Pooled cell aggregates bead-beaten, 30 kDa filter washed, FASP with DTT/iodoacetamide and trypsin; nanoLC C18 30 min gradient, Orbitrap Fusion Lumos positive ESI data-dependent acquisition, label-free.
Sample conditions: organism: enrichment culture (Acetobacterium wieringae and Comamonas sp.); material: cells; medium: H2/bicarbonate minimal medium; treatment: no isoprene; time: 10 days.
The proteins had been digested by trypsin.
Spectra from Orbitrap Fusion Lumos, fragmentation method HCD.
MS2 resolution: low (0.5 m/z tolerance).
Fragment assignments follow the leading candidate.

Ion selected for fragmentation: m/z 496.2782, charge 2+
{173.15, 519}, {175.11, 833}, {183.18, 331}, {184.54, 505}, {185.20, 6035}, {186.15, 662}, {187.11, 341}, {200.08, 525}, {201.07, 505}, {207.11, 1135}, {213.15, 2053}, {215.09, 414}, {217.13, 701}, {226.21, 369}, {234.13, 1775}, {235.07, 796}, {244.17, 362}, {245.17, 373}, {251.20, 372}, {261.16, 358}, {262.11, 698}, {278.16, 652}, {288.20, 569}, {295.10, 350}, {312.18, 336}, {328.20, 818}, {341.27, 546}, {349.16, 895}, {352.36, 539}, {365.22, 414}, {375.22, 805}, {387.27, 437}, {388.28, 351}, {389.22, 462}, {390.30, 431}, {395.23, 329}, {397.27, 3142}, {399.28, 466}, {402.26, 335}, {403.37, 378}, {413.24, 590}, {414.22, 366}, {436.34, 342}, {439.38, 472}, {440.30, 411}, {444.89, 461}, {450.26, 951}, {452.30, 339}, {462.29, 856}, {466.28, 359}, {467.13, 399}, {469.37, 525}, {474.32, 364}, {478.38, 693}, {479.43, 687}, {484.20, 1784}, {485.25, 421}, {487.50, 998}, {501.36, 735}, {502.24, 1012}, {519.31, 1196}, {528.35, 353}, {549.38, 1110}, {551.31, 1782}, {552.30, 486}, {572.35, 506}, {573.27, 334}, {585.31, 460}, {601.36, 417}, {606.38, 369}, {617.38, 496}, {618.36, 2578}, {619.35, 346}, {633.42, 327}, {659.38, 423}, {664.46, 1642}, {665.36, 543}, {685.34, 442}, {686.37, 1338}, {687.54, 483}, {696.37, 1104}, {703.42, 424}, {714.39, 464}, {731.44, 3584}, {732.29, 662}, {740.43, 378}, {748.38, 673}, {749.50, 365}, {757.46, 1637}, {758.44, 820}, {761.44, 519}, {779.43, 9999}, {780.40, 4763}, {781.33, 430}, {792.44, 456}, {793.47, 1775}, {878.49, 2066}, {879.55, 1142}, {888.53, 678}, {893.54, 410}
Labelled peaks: {"a(2)": 185.20, "b(2)": 213.15, "y(2)-NH3": 261.16, "y(2)": 278.16, "b(3)": 328.20, "y(3)": 349.16, "y(4)": 450.26, "p-H2O²⁺": 487.50, "y(5)": 551.31, "y(5) iso1": 552.30, "y(6)": 664.46, "y(6) iso1": 665.36, "b(7)-H2O": 696.37, "b(7)": 714.39, "y(7)-H2O": 761.44, "y(7)": 779.43, "y(7) iso1": 780.40, "y(8)": 878.49, "y(8) iso1": 879.55}
Hits:
* LVDITTAMK, very high
Precursor mass error: -0.1 ppm
Bonds covered: 7 of 8
Neutral mass: 990.542 Da
Residues whose order the peaks leave open: M8-K9